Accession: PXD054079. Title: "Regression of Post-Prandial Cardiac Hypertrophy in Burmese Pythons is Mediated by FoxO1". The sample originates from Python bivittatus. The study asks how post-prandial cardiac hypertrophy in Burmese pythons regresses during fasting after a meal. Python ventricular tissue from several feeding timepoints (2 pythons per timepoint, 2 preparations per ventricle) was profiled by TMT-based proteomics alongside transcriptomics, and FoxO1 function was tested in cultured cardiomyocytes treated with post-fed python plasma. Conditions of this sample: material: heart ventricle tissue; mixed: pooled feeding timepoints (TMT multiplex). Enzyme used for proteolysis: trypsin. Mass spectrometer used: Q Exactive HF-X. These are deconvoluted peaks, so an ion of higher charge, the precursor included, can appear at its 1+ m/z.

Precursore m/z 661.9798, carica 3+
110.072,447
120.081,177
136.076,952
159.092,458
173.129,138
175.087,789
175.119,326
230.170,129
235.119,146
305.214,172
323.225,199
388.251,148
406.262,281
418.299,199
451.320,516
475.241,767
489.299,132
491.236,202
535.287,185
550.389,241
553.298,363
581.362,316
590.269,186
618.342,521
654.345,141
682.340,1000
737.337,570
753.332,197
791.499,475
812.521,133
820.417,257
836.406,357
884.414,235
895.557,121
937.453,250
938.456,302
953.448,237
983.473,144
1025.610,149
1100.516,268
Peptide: (+304.21)-TM(+15.99)EW(+15.99)YTVFDHYR
Confidence in the match: 0.90
Chemical formula: C85[13C]7H127N19[15N]2O26S | Calculated mass: 1982.9157 Da | Precursor mass error: +0.9 ppm | Backbone bonds with an ion: 10 of 11 | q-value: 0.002 | Measured neutral mass: 1982.918 Da | Order taken from the database: H10-Y11
Explained peaks:
- y1, 175.12
- y3, 475.24
- y4, 590.27
- y5, 737.34
- y6, 836.41
- y7, 937.45
- y8, 1100.52
- b1, 406.26
- b2, 553.30
- b3, 682.34
- b4, 884.41
- b2-CH4SO, 489.30
- b2-H2O, 535.29
- b3-CH4SO, 618.34
- b4-CH4SO, 820.42
- b5-CH4SO, 983.47
- a3, 654.35
- imm H, 110.07
- imm F, 120.08
- imm Y, 136.08
- imm W, 159.09
- whole tag, 305.21